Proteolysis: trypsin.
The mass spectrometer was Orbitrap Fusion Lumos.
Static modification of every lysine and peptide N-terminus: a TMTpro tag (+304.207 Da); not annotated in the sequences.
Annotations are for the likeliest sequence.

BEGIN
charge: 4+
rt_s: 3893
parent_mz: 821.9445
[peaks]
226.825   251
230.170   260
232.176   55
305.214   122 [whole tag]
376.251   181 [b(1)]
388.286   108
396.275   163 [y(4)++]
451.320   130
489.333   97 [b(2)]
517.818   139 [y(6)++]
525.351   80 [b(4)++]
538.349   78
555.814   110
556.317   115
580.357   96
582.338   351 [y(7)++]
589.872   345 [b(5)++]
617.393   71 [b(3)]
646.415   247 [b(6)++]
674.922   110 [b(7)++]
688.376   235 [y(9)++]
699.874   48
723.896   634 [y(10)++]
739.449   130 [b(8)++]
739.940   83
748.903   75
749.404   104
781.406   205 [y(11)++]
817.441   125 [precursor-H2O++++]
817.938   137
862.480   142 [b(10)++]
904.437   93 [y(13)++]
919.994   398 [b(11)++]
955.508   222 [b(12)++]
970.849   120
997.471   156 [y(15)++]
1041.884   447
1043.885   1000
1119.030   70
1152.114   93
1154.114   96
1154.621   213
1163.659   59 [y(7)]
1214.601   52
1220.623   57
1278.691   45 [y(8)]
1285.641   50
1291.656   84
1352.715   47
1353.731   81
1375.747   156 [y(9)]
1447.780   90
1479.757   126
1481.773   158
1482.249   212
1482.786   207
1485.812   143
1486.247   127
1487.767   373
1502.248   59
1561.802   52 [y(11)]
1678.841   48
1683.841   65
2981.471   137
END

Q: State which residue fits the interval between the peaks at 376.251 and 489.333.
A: The difference is 113.082, which corresponds to leucine or isoleucine (L/I), residue mass 113.084.

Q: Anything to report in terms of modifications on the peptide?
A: No modifications to list.

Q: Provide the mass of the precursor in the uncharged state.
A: 3283.749 Da. Working: subtract the proton mass 1.00728 from the m/z, then multiply by 4.

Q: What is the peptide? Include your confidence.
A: AIQKELGEMDDAPDENEALKR (confidence 99%)

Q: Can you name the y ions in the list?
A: y4, y6, y7, y8, y9, y10, y11, y13 and y15.

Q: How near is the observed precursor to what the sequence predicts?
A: Compared with the calculated m/z (821.9458), the error amounts to -1.6 ppm.